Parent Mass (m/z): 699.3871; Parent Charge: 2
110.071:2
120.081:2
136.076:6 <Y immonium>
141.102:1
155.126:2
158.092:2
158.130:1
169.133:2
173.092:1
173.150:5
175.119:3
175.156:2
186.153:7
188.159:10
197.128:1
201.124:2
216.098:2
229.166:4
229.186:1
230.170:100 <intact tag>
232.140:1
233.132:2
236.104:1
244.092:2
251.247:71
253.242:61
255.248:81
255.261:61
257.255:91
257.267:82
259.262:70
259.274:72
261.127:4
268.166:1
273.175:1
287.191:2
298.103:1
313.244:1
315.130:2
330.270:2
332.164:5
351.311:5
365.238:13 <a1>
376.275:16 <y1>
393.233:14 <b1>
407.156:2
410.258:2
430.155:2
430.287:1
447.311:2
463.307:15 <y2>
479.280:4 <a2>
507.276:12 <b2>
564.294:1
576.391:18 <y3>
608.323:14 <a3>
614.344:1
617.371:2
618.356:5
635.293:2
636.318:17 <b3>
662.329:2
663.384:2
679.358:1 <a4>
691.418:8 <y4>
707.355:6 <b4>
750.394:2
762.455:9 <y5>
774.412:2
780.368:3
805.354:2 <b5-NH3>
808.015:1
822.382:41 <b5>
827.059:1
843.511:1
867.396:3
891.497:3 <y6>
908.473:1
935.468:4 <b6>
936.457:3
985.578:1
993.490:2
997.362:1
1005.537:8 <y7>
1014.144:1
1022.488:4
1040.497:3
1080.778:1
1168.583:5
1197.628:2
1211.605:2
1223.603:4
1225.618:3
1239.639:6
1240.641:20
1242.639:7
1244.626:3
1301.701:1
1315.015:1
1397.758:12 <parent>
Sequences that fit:
1) [+229.1629]-YNEADLSK[+229.1629] (0.99)
Modified residues: a TMT 6/10/11-plex tag on the N-terminus and a TMT 6/10/11-plex tag on K8
Matched intensity: 29%
Bond coverage: 7 of 7
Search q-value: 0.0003
Species: Mytilus galloprovincialis
Residues the ladder does not order: none

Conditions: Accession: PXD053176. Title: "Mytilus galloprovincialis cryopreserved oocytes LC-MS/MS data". Species: Mytilus galloprovincialis. The sample: material: oocytes; multiplexed conditions: seawater control, DMSO 1.5 M, ethylene glycol 1.5 M, each cryoprotectant with flash freezing or monitored slow freezing; fraction: 3. The digest was prepared with trypsin. The measurements were made on LTQ Orbitrap Elite.